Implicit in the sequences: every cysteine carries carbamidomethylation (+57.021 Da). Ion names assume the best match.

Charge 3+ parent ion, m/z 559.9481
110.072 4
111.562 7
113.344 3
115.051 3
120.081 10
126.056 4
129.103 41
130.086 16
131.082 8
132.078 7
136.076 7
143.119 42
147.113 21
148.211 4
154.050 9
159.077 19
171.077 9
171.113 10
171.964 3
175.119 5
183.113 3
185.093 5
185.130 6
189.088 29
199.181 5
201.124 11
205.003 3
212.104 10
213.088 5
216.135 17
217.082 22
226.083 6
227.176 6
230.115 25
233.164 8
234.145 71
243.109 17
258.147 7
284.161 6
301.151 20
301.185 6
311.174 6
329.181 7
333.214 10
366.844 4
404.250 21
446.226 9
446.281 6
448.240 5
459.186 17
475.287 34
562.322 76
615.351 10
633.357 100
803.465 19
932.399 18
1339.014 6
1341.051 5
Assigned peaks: 147.113 (y1 +K); 234.145 (y2 +S); 333.214 (y3 +V); 404.250 (y4 +A); 475.287 (y5 +A); 562.322 (y6 +S); 633.357 (y7 +A); 803.465 (y9 +GL); 217.082 (b2 +SE); 459.186 (b4 +NQ); 932.399 (b9); 129.103 (y1-H2O); 130.086 (y1-NH3); 216.135 (y2-H2O); 615.351 (y7-H2O); 189.088 (a2); 131.082 (internal AS-CO); 143.119 (internal GL-CO); 159.077 (internal AS); 171.113 (internal GL); 183.113 (internal LS-H2O); 185.130 (internal LA); 201.124 (internal LS); 212.104 (internal QT-H2O); 230.115 (internal QT); 243.109 (internal NQ); 258.147 (internal LSG); 301.151 (internal ASAA); 329.181 (internal SGLA)
Hits:
- SENQTDLSGLASAAVSK	0.99
Calculated monoisotopic mass: 1676.8217 Da
Mass error: +0.5 ppm
Source protein: DNA repair protein XRCC4 (XRCC4, Q13426)
Location: 237-253
Protein's organism: Homo sapiens
Order taken from the database: S1-E2, N3-Q4, T5-S8

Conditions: Sampled organism(s): Homo sapiens. Peptides were fragmented with HCD.